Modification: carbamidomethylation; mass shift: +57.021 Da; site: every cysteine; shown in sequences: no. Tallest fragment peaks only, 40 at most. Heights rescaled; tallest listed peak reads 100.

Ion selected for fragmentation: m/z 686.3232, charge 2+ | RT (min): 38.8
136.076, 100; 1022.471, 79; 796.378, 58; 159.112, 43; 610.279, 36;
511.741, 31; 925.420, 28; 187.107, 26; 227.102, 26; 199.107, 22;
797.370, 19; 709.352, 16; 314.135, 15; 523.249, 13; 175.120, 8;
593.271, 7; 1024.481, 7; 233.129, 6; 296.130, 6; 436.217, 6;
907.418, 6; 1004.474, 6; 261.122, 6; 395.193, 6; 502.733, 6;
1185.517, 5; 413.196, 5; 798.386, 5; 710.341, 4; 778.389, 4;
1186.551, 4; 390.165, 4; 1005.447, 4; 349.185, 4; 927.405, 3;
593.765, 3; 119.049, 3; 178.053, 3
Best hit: SVYPESVSSSSSR
Confidence: 0.99
Mods: none; Molecular formula: C56H90N16O24; Precursor error: +0.3 ppm; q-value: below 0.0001; Protein match: Aminopeptidase (pepC, A0A0H2ZR44); Location: 157-169; Protein's organism: Streptococcus pneumoniae
Ion assignments:
136.08 Y immonium
1022.47 y(10)
796.38 y(8)
159.11 a(2)
610.28 y(6)
511.74 y(10)^2
925.42 y(9)
187.11 b(2)
227.10 int(PE)
199.11 int(PE-CO)
709.35 y(7)
314.14 int(PES)
523.25 y(5)
175.12 y(1)
593.27 y(11)^2
233.13 int(YP-CO)
436.22 y(4)
907.42 y(9)-H2O
1004.47 y(10)-H2O
261.12 int(YP)
502.73 y(10)-H2O^2
1185.52 y(11)
390.17 int(YPE)
1005.45 b(10)-H2O
349.19 y(3)

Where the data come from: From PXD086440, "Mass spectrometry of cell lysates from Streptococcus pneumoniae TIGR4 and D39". Organisms in this study: Streptococcus pneumoniae TIGR4 and Streptococcus pneumoniae D39. Enzyme: trypsin. Instrument: Q Exactive HF.